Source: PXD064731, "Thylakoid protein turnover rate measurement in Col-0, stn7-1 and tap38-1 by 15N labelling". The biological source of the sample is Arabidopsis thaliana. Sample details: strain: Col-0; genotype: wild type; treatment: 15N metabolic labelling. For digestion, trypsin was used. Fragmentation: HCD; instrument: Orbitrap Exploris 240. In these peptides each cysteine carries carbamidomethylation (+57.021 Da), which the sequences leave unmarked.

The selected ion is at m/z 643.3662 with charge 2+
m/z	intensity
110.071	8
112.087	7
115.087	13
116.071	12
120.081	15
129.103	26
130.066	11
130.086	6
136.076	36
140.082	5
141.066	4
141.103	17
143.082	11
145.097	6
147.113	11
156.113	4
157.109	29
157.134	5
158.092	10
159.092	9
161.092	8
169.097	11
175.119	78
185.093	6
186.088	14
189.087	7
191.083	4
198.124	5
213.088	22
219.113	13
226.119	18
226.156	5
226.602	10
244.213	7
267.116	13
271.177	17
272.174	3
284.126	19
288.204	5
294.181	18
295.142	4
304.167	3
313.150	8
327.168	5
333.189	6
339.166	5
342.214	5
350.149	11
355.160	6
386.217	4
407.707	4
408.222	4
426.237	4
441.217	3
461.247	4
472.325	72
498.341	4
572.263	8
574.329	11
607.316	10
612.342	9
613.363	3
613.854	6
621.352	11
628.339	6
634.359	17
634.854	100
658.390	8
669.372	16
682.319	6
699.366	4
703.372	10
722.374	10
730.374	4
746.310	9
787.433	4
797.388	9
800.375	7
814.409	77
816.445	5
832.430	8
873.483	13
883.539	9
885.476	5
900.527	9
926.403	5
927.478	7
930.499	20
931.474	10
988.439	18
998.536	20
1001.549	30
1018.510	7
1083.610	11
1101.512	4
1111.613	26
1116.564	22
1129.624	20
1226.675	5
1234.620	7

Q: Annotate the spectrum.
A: y1 +R (175.119); y2 +L (288.204); y4 +LA (472.325); y5^2 +N[Deamidated] (294.181); y6 +A (658.390); y7 +E (787.433); y8 +I (900.527); y10 +QT (1129.624); b3 +RQT (386.217); b5 +IE (628.339); b7 +AN[Deamidated] (814.409); b7^2 (407.707); b9 +LA (998.536); b10 +L (1111.613); y1-H2O (157.109); y1-NH3 (158.092); y2-NH3 (271.177); y3-NH3 (342.214); b7-NH3 (797.388); p-H2O^2 (634.359); p-NH3^2 (634.854); immonium R-NH3 (112.087)

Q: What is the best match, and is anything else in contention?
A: RQTIEAN[Deamidated]LALR (confidence 99%)

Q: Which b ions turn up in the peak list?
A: b3, b5, b7, b9 and b10.

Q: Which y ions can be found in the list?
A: y1, y2, y4, y5, y6, y7, y8 and y10.